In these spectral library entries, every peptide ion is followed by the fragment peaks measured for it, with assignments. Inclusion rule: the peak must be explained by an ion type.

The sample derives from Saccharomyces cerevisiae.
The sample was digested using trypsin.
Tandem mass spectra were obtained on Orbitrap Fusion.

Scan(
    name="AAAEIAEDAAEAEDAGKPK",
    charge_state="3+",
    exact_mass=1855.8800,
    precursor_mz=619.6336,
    mz=[701.329, 944.475, 1015.509, 815.423, 244.165, 744.389, 316.113, 757.868, 314.169, 343.162, 214.118],
    rel_int=[100, 99, 89, 79, 72, 71, 60, 55, 45, 37, 36],
    ann=["y14++", "y9", "y10", "y8", "y2", "y7", "internal-AED", "y15++", "internal-AEI", "b4", "b3"]
)
Certainty: 99%